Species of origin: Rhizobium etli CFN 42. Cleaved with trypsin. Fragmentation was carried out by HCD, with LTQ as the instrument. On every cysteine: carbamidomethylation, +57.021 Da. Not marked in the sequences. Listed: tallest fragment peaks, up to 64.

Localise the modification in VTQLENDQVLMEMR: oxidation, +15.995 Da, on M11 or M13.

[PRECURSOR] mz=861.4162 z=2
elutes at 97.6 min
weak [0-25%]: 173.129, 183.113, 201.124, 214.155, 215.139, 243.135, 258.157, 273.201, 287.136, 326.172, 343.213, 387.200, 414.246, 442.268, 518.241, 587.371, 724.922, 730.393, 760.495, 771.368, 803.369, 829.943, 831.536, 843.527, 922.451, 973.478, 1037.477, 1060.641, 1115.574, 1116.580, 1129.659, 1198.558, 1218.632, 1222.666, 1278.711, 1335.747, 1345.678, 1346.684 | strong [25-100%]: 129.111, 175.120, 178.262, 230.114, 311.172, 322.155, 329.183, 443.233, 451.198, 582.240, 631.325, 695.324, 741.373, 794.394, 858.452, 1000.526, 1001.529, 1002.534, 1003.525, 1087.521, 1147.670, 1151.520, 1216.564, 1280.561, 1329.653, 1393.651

ion(s): y2 at 322.155 and y3 at 451.198 | fits: M13 | does not fit: M11. The peptide is VTQLENDQVLMEM[Oxidation]R, with the modification on M13.

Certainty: 0.99
Identified fragments: 175.12: y1; 322.16: y2; 451.20: y3; 582.24: y4; 695.32: y5; 794.39: y6; 922.45: y7; 1037.48: y8; 1151.52: y9; 1280.56: y10; 1393.65: y11; 201.12: b2; 329.18: b3; 442.27: b4; 258.16: y2-CH4SO; 387.20: y3-CH4SO; 518.24: y4-CH4SO; 631.33: y5-CH4SO; 730.39: y6-CH4SO; 858.45: y7-CH4SO; 973.48: y8-CH4SO; 1087.52: y9-CH4SO; 1216.56: y10-CH4SO; 1329.65: y11-CH4SO; 803.37: y13-NH3²⁺; 183.11: b2-H2O; 311.17: b3-H2O; 173.13: a2